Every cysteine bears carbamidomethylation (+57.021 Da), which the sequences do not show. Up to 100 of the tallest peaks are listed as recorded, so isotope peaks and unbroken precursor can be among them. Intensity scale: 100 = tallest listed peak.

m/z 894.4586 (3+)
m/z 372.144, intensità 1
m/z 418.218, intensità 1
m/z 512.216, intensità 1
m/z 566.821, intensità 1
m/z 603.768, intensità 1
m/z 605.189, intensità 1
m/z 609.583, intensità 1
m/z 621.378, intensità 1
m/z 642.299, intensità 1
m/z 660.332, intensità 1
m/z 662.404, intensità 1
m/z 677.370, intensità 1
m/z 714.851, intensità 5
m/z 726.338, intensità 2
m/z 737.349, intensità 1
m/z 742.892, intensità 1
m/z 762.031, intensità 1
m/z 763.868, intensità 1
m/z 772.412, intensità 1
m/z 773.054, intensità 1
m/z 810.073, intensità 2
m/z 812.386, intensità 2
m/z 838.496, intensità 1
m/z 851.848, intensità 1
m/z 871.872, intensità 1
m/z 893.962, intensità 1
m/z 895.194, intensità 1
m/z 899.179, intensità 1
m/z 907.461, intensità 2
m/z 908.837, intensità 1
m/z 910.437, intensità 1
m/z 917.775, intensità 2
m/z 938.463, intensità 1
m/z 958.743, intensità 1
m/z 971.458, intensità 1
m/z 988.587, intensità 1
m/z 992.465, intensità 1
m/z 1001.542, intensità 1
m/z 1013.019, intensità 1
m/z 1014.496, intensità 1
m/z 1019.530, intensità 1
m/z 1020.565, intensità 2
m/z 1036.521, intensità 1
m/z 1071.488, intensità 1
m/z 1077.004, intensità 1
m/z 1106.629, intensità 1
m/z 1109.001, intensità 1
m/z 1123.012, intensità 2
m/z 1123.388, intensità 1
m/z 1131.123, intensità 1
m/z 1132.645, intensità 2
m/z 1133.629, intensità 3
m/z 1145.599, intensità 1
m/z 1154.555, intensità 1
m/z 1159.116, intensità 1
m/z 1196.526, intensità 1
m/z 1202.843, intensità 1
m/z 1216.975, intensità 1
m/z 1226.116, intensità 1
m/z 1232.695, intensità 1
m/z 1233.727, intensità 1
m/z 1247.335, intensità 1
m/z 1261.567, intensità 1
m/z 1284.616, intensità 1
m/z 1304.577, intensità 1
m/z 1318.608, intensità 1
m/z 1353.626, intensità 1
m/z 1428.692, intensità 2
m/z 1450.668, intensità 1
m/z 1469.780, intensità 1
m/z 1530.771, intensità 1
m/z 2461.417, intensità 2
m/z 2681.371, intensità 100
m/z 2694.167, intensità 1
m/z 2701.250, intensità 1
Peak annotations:
418.218 → b(3)
566.821 → b(9)^2
642.299 → y(5)-17
772.412 → y(6)
1001.542 → b(8)-18
1014.496 → y(8)
1019.530 → b(8)
1132.645 → b(9)
1159.116 → b(19)^2
1353.626 → y(11)
1450.668 → y(12)
2681.371 → parent
Candidate sequences:
  FNRPFLMIIVPTDTQNIFFMSK and a sodium ion in place of a proton (+21.982 Da), position not fixed by the fragments (0.40)

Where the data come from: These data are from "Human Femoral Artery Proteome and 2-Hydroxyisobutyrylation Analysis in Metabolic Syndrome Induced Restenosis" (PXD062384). Species: Homo sapiens. The peptides result from digestion with trypsin. MS used: timsTOF Pro. Processing: isotope clusters collapsed and converted to charge 1; other peaks left as measured.